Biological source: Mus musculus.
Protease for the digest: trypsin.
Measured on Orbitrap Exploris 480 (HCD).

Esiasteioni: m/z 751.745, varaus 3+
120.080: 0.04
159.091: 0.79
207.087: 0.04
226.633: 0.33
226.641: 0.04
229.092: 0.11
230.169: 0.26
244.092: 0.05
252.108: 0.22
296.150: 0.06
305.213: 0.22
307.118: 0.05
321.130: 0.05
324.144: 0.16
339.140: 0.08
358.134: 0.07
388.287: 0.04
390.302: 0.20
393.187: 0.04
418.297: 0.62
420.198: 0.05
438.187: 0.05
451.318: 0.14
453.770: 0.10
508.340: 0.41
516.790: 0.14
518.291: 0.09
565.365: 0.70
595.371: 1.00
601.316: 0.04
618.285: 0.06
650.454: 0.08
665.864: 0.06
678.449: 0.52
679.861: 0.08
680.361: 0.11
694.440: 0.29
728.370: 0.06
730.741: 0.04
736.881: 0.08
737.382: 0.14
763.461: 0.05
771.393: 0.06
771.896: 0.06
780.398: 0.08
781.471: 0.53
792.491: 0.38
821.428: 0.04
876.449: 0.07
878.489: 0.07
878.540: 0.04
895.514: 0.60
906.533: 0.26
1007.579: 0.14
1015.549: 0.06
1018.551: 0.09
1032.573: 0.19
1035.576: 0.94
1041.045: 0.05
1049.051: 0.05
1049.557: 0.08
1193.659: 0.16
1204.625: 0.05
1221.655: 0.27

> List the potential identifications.
#1 [+304.2071]-IFINNEWHNSVSGK[+304.2071] (0.99)

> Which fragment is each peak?
451.32 is y1 | 508.34 is y2 | 595.37 is y3 | 694.44 is y4 | 781.47 is y5 | 895.51 is y6 | 1032.57 is y7 | 516.79 is y7++ | 418.30 is b1 | 565.37 is b2 | 678.45 is b3 | 792.49 is b4 | 906.53 is b5 | 1035.58 is b6 | 1221.66 is b7 | 679.86 is b8++ | 736.88 is b9++ | 780.40 is b10++ | 763.46 is y5-H2O | 878.49 is y6-NH3 | 1015.55 is y7-NH3 | 601.32 is y8-NH3++ | 1018.55 is b6-NH3 | 1204.63 is b7-NH3 | 728.37 is b9-NH3++ | 771.39 is b10-H2O++ | 390.30 is a1 | 650.45 is a3 | 878.54 is a5 | 1007.58 is a6 | 1193.66 is a7 | 229.09 is int. NN | 244.09 is int. NE | 252.11 is int. HN | 296.15 is int. WH-CO | 321.13 is int. HNS-H2O | 324.14 is int. WH | 339.14 is int. HNS | 358.13 is int. NNE | 438.19 is int. WHN | 120.08 is F immonium | 159.09 is W immonium | 305.21 is tag ion | 680.36 is b8++ M+1 | 737.38 is b9++ M+1 | 771.90 is b10-H2O++ M+1

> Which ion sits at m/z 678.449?
That's b3 at m/z 678.449, in other words the first 3 residues (IFI), charge 1+.

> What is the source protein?
Aldehyde dehydrogenase 1A1 (Aldh1a1, P24549), residues 23 to 36.